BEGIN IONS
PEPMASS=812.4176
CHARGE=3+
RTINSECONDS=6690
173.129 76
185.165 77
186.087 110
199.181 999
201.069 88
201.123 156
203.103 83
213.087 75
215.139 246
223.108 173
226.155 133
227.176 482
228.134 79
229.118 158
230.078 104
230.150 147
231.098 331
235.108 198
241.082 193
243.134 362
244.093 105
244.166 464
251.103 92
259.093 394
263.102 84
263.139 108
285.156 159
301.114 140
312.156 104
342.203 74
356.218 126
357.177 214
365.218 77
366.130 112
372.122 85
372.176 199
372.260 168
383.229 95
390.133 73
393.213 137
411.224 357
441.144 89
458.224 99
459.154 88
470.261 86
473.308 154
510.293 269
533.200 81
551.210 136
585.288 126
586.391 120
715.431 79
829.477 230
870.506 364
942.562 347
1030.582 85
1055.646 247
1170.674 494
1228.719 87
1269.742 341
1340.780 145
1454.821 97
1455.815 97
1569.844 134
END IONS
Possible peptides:
#1 ILEEMSYDNAVDILNELTKPK (99%)
Elemental formula: C107H175N25O37S
Calculated mass: 2434.2301 Da
Matched intensity: 52%
Bonds covered: 15 of 20
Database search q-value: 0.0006
Termini: one end was not made by the enzyme
Fragment annotation: 244.17 y2 | 372.26 y3 | 473.31 y4 | 586.39 y5 | 715.43 y6 | 829.48 y7 | 942.56 y8 | 1055.65 y9 | 1170.67 y10 | 1269.74 y11 | 1340.78 y12 | 1454.82 y13 | 1569.84 y14 | 227.18 b2 | 356.22 b3 | 226.16 y2-18 | 199.18 a2 | 285.16 internal-NAV | 301.11 internal-DNA | 342.20 internal-DIL | 357.18 internal-LNE | 366.13 internal-SYD | 372.12 internal-EEM-18 | 372.18 internal-LEE | 390.13 internal-EEM | 458.22 internal-NELT | 470.26 internal-ILNE | 1455.82 y13 M+1

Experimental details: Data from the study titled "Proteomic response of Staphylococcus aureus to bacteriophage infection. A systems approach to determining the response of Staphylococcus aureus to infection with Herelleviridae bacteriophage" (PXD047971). The sample was prepared from Staphylococcus aureus. The sample: strain: SA191REV (sequence type 239); material: cells; medium: LB. Proteins were subjected to digestion with trypsin. What were the spectra measured on? Q Exactive HF.